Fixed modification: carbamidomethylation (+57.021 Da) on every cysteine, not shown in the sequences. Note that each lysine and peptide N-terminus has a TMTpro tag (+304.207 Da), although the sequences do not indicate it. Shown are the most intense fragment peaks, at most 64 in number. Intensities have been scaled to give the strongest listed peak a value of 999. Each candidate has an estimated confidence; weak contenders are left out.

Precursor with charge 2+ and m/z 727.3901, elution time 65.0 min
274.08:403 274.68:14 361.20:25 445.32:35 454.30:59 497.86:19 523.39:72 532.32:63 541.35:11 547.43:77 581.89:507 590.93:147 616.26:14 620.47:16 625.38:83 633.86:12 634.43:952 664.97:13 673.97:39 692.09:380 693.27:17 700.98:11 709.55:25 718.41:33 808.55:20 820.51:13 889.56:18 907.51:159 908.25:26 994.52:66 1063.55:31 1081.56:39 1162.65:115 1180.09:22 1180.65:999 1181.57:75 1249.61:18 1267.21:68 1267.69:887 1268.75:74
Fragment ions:
274.08: y3+
547.43: y6+
634.43: b3+
718.41: prec-H2O++
907.51: b6+
994.52: b7+
1063.55: b8-H2O+
1081.56: b8+
1162.65: b9-H2O+
1180.65: b9+
1181.57: b9+ isotope
1249.61: b10-H2O+
1267.69: b10+
1268.75: b10+ isotope
Likeliest peptide: TEVSSVSSVSPA
Posterior probability: 99%
PTMs: only the fixed ones
Matched intensity: 69%
Bonds covered: 6 of 11
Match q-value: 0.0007

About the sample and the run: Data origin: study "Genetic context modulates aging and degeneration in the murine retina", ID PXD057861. Sampled organism(s): Mus musculus. Half retinas extracted in methanol:acetonitrile:water, protein pellets resolubilized, reduced, alkylated, trypsin digested, C18 cleaned, TMTpro 16-plex labelled with pooled carrier; nanoLC 180 min on Orbitrap Eclipse with FAIMS, SPS MS3 real-time search, positive mode. Recorded for this sample: material: retina; mixed conditions: nine mouse strains at 4, 12 and 18 months, both sexes, plus pooled carrier channel. Cleavage enzyme: trypsin. Setup: Orbitrap Eclipse, CID. Fragment m/z values are accurate only to about 0.5.